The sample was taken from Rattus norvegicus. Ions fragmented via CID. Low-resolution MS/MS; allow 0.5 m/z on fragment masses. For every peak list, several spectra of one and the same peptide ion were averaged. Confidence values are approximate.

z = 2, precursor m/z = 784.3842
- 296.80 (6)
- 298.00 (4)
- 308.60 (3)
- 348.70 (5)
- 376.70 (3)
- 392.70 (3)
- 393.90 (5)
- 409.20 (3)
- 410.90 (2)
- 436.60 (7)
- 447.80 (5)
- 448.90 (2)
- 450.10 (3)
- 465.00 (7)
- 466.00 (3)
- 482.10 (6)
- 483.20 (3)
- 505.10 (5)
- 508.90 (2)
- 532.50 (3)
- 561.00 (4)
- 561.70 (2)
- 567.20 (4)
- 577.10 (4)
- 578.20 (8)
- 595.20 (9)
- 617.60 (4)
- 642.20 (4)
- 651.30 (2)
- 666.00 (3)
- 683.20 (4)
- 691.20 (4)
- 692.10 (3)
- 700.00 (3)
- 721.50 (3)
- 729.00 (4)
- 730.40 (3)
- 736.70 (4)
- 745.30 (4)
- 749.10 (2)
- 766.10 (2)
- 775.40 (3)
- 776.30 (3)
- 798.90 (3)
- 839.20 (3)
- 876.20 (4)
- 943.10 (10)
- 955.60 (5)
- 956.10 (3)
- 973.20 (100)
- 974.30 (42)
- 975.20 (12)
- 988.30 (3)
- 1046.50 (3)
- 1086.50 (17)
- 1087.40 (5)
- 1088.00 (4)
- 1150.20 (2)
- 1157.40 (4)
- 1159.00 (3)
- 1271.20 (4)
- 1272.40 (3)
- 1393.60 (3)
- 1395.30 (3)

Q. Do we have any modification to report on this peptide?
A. No.

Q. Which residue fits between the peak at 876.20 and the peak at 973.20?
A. Observed difference: 97.00. Matching residue: proline (P). Residue mass: 97.05.

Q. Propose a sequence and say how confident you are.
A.
1. PAQNALPFSHSAGDR	99%

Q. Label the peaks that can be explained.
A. 973.20 is y9+; 974.30 is y9+ iso1; 1086.50 is y10+; 595.20 is b6+; 578.20 is b6-NH3+; 465.00 is b5-NH3+; 482.10 is b5+; 505.10 is y5+; 1087.40 is y10+ iso1; 567.20 is a6+; 876.20 is y8+; 1157.40 is y11+; 577.10 is b6-H2O+; 642.20 is y6+; 1393.60 is b14+; 839.20 is b8+

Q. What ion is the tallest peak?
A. m/z 973.20 = y9+; the last 9 residues (PFSHSAGDR), charge 1+.